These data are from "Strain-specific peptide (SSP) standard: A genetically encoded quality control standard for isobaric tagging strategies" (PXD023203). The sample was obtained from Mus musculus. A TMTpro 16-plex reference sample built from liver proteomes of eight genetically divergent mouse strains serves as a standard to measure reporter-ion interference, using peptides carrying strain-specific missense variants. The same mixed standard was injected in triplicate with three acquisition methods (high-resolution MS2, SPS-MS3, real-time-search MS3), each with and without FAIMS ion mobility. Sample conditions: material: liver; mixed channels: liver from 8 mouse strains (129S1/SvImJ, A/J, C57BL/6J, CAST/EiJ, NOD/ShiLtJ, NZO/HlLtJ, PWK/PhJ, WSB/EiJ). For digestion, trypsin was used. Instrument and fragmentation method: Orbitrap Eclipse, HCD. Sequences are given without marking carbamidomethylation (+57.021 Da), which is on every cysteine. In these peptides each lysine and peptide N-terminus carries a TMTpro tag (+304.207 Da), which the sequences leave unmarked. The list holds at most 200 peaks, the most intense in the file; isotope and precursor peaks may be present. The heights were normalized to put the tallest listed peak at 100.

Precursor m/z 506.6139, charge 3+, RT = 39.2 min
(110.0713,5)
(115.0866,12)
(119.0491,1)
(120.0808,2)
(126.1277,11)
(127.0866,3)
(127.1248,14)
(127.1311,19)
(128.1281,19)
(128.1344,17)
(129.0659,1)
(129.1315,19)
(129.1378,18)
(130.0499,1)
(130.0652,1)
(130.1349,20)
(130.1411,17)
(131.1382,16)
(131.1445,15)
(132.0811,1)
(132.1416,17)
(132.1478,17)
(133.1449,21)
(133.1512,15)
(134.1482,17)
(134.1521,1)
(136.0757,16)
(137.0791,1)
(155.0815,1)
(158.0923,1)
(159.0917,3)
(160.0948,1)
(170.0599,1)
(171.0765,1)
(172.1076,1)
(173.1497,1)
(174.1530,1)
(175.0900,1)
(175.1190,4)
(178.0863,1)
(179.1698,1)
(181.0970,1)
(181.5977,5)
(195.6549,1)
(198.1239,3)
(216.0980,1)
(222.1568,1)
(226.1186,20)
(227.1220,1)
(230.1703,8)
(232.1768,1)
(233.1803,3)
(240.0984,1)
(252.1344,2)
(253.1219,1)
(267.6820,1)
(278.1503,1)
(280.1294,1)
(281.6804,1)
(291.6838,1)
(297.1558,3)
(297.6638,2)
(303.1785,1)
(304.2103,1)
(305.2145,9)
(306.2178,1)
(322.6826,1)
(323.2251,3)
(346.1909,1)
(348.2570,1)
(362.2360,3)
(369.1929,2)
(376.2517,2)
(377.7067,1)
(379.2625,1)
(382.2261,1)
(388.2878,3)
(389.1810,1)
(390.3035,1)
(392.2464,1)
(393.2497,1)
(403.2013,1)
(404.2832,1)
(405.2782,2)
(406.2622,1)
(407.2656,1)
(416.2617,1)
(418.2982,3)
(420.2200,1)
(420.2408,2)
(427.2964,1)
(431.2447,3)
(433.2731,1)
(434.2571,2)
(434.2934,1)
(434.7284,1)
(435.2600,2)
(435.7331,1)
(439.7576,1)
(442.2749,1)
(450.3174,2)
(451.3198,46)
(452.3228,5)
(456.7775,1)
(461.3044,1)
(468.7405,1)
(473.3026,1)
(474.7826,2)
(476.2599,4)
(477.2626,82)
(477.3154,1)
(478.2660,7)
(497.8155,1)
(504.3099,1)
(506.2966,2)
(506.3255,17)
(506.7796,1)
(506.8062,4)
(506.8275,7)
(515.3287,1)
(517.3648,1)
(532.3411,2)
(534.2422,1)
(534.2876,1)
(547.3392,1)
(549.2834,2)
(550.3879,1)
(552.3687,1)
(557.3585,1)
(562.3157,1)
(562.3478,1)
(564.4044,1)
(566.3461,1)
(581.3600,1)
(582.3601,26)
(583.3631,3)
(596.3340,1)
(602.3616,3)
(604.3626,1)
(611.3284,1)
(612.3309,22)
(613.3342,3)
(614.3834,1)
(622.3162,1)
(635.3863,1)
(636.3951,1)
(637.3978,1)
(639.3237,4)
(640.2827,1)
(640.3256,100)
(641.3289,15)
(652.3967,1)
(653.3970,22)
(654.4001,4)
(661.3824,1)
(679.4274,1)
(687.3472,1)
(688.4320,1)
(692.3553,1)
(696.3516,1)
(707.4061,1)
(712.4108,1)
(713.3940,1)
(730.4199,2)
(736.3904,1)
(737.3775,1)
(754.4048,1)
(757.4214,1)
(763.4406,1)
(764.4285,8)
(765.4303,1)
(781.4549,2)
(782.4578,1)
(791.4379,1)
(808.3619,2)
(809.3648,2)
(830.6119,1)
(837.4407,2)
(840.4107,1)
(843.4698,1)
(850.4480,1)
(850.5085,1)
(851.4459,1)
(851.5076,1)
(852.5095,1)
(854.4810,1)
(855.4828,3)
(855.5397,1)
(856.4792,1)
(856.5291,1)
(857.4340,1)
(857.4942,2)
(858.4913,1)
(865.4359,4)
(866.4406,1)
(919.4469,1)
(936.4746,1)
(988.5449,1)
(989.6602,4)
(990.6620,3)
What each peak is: y(1) = 451.3198, y(2) = 582.3601, y(2)^2+ = 291.6838, y(3) = 653.3970, y(4) = 781.4549, y(5)^2+ = 439.7576, b(1) = 362.2360, b(2) = 477.2626, b(3) = 640.3256, b(4) = 737.3775, b(5) = 865.4359, b(6) = 936.4746, y(1)-17 = 434.2934, y(3)-18 = 635.3863, y(4)-18 = 763.4406, y(4)-17 = 764.4285, y(5)-17^2+ = 431.2447, b(3)-18 = 622.3162, b(6)-17 = 919.4469, a(3) = 612.3309, a(5) = 837.4407, int(PQ-28) = 198.1239, int(PQ) = 226.1186, int(PQA) = 297.1558, int(YPQ) = 389.1810, immonium Y = 136.0757, intact tag = 305.2145, tag reporter = 126.1277, tag reporter = 127.1248, tag reporter = 127.1311, tag reporter = 128.1281, tag reporter = 128.1344, tag reporter = 129.1315, tag reporter = 129.1378, tag reporter = 130.1349, tag reporter = 130.1411, tag reporter = 131.1382, tag reporter = 131.1445, tag reporter = 132.1416, tag reporter = 132.1478, tag reporter = 133.1449, tag reporter = 133.1512, tag reporter = 134.1482, tag reporter = 134.1521, immonium Y isotope = 137.0791, int(PQ) isotope = 227.1220, intact tag isotope = 306.2178, y(1) isotope = 452.3228, b(2) isotope = 478.2660, y(2) isotope = 583.3631, a(3) isotope = 613.3342, b(3) isotope = 641.3289, y(3) isotope = 654.4001, y(4)-17 isotope = 765.4303, y(4) isotope = 782.4578, b(5) isotope = 866.4406
Suggested sequence: GDYPQAMK [confident, 99%]
Error: -0.4 ppm
Intensity explained: 77%
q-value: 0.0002
Taxon: Mus musculus